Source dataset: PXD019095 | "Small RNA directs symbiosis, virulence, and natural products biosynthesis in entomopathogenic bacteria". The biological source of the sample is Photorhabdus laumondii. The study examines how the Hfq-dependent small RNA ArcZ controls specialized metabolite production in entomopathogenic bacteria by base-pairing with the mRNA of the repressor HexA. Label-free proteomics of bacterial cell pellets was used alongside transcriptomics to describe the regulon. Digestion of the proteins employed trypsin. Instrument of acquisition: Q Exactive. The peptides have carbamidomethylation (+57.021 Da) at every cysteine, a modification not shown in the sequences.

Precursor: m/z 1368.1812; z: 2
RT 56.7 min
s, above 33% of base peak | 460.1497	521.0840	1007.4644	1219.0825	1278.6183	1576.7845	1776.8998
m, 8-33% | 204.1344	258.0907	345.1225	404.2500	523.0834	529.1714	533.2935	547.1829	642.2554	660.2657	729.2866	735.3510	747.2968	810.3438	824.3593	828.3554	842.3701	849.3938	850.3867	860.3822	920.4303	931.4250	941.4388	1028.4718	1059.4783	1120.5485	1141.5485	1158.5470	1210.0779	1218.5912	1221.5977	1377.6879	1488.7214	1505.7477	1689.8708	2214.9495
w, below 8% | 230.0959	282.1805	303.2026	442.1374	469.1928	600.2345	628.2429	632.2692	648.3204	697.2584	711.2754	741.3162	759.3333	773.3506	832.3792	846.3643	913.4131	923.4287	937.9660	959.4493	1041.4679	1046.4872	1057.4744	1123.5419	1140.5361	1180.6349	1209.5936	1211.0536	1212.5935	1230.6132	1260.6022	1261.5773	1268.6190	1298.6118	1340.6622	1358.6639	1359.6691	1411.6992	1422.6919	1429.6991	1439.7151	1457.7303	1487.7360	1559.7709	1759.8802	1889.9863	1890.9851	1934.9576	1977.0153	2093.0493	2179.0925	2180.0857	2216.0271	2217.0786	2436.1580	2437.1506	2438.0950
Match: LSVPCSDSISIAQVGTISANSDETVGK [0.99]
PTMs: only the fixed ones
Formula: C113H191N31O45S
Precursor error: +5.4 ppm
Observed mass: 2734.348 Da
Ions assigned:
204.1344  y(2)
230.0959  internal PC-CO
258.0907  internal PC
282.1805  b(3)-H2O
303.2026  y(3)
345.1225  internal PCS
404.2500  y(4)
460.1497  internal PCSD
533.2935  y(5)
547.1829  internal PCSDS
648.3204  y(6)
660.2657  internal PCSDSI
735.3510  y(7)
759.3333  b(7)
828.3554  b(8)-H2O
846.3643  b(8)
849.3938  y(8)
850.3867  y(8) M+1
920.4303  y(9)
941.4388  b(9)-H2O
959.4493  b(9)
1007.4644  y(10)
1028.4718  b(10)-H2O
1046.4872  b(10)
1120.5485  y(11)
1141.5485  b(11)-H2O
1210.0779  y(24)-NH3++
1212.5935  b(12)-H2O
1218.5912  y(24)++
1219.0825  y(24)++ M+1
1221.5977  y(12)
1230.6132  b(12)
1260.6022  y(13)-H2O
1278.6183  y(13)
1340.6622  b(13)-H2O
1358.6639  b(13)
1359.6691  p-NH3++
1377.6879  y(14)
1439.7151  b(14)-H2O
1457.7303  b(14)
1487.7360  y(15)-H2O
1488.7214  y(15)-NH3
1505.7477  y(15)
1576.7845  y(16)
1689.8708  y(17)
1759.8802  y(18)-NH3
1776.8998  y(18)
1889.9863  y(19)
1890.9851  y(19) M+1
1977.0153  y(20)
2179.0925  y(22)
2180.0857  y(22) M+1
2436.1580  y(24)
2437.1506  y(24) M+1